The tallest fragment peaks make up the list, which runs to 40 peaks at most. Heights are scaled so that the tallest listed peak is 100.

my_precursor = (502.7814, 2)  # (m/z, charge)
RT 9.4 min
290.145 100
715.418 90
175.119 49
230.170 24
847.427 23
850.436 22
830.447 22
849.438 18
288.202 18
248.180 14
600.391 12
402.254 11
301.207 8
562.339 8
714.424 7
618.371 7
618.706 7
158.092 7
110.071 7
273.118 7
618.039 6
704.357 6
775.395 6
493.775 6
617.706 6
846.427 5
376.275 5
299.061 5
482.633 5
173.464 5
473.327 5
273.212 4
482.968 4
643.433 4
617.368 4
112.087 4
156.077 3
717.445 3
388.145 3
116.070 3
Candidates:
* [TMT6plex]-ATVVDDR (confidence 95%)
Theoretical neutral mass: 1003.5501 Da
Mass error: -1.9 ppm
Backbone bonds with an ion: 5 of 6
Protein's organism: Chaetomium thermophilum
Neutral mass: 1003.548 Da
Residues the ladder does not order: none
Peak identities:
* 112.087 = imm R-NH3
* 158.092 = y1-NH3+
* 175.119 = y1+
* 230.170 = intact tag
* 273.118 = y2-NH3+
* 273.212 = a1+
* 290.145 = y2+
* 301.207 = b1+
* 388.145 = y3-NH3+
* 402.254 = b2+
* 473.327 = a3+
* 493.775 = precursor-H2O++
* 600.391 = b4+
* 704.357 = y6+
* 715.418 = b5+
* 830.447 = b6+

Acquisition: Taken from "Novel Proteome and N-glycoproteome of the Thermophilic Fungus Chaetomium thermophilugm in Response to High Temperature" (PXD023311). Taxon: Thermochaetoides thermophila. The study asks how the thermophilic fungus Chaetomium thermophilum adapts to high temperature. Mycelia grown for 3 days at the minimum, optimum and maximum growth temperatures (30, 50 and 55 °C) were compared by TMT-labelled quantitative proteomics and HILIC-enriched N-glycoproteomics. Sample conditions: strain: CGMCC 3.17990; material: mycelium; medium: CCM medium; time: 3 days growth; temperature: 30, 50 and 55 °C mixed in one TMT set; fraction: 2. The protease used was trypsin. Acquisition details: instrument Q Exactive Plus, fragmentation HCD.